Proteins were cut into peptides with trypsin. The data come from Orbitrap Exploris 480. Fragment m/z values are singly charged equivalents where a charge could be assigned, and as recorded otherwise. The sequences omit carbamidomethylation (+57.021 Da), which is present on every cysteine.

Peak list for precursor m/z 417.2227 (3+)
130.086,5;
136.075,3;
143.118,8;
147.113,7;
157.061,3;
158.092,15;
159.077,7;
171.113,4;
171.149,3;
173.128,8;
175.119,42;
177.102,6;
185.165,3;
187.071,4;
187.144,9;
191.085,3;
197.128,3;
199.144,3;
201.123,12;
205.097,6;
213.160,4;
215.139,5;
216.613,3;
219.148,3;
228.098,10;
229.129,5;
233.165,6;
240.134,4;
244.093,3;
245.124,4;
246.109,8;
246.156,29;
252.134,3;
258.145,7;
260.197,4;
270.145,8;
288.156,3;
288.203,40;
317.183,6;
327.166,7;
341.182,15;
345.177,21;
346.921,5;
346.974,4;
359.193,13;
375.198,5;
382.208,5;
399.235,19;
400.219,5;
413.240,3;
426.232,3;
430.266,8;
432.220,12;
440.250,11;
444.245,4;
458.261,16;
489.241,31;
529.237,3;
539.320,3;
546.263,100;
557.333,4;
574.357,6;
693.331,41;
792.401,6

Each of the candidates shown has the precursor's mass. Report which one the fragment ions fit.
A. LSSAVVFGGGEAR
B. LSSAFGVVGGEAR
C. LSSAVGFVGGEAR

Option A.

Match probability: 0.99
Annotation: 143.118 [internal AV-28], 158.092 [y1-17], 159.077 [internal SA], 171.113 [internal AV], 171.149 [internal VV-28], 173.128 [a2], 175.119 [y1], 177.102 [internal FG-28], 187.071 [internal GE], 199.144 [internal VV], 201.123 [b2], 205.097 [internal FG], 216.613 [y4^2+], 228.098 [internal SSA-18], 229.129 [y2-17], 240.134 [internal SAV-18], 244.093 [internal GGE], 245.124 [y5^2+], 246.109 [internal SSA], 246.156 [y2], 258.145 [internal SAV], 270.145 [b3-18], 288.156 [b3], 341.182 [b4-18], 345.177 [internal SSAV], 359.193 [b4], 375.198 [y3], 430.266 [a5], 432.220 [y4], 440.250 [b5-18], 458.261 [b5], 489.241 [y5], 529.237 [y6-17], 539.320 [b6-18], 546.263 [y6], 557.333 [b6], 693.331 [y7], 792.401 [y8]